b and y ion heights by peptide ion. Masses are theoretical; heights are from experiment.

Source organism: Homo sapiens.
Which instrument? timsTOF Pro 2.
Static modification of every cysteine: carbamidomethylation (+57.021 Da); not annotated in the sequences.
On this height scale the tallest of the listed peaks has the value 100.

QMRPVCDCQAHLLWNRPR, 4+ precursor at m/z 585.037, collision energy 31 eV
364.701	44	y5++
416.207	37	b3
421.243	62	y6++
477.785	54	y7++
524.212	34	b8++
542.316	36	y4
546.315	100	y8++
581.833	60	y9++
612.329	28	b5
645.863	33	y10++
725.878	79	y11++
783.391	45	y12++
841.479	25	y6
863.407	35	y13++
887.386	35	b7
954.563	38	y7
1047.417	25	b8
1246.513	18	b10

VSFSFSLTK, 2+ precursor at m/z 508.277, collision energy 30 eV
361.245	37	y3
448.277	75	y4
595.345	37	y5
682.377	100	y6
829.445	35	y7
916.477	91	y8

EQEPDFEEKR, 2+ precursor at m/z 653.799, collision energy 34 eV
258.108	100	b2
387.151	71	b3
561.299	81	y4
708.367	71	y5
823.394	86	y6
920.447	62	y7
1004.384	58	b8
1049.490	59	y8

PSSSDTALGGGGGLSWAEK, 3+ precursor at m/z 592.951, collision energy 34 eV
359.156	39	b4
474.183	52	b5
533.272	86	y4
575.231	68	b6
620.304	61	y5
646.268	35	b7
652.336	61	y14++
733.388	13	y6
759.352	49	b8
790.409	52	y7
847.431	64	y8
961.474	100	y10
1018.495	54	y11

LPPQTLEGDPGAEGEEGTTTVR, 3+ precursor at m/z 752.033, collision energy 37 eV
274.187	73	y2
537.303	25	b5
577.330	33	y5
634.352	60	y6
650.387	37	b6
652.310	50	y13++
763.394	47	y7
779.430	96	b7
892.437	29	y8
949.458	100	y9
951.478	41	b9
1078.501	36	y10
1176.589	39	b12

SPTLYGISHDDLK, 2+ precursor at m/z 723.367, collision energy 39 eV
260.197	25	y2
286.140	73	b3
375.224	20	y3
399.224	71	b4
490.251	46	y4
562.287	61	b5
619.309	7	b6
627.310	41	y5
714.342	65	y6
732.393	30	b7
819.425	15	b8
827.426	14	y7
884.447	100	y8
956.484	8	b9
1047.510	47	y9
1160.595	19	y10
1186.537	10	b11
1261.642	20	y11
1299.622	16	b12

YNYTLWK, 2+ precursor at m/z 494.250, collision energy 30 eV
278.114	100	b2
333.192	73	y2
446.276	88	y3
547.324	79	y4
655.309	61	b5
710.387	62	y5
824.430	74	y6

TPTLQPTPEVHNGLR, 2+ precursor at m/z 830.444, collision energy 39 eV
413.239	100	b4
541.298	77	b5
638.351	73	b6
739.398	67	b7
824.437	71	y7
921.490	84	y8
1022.538	58	y9
1119.591	34	y10
1247.649	71	y11

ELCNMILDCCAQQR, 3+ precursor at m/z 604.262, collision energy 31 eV
303.178	59	y2
403.165	58	b3
431.236	37	y3
469.184	83	y7++
502.273	100	y4
517.208	54	b4
647.789	64	y10++
648.248	45	b5
662.304	88	y5
761.332	92	b6
822.335	63	y6
937.361	54	y7
989.443	52	b8
1050.446	47	y8

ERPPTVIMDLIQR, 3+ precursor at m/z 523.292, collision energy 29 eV
388.210	90	y6++
529.346	39	y4
581.304	100	b5
644.373	25	y5
680.373	63	b6
775.413	24	y6
888.497	47	y7

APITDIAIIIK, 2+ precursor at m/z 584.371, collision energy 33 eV
260.197	100	y2
373.281	84	y3
486.365	60	y4
557.402	77	y5
611.340	51	b6
670.486	81	y6
682.377	53	b7
785.513	54	y7
795.461	44	b8
886.561	55	y8
908.545	38	b9
999.645	64	y9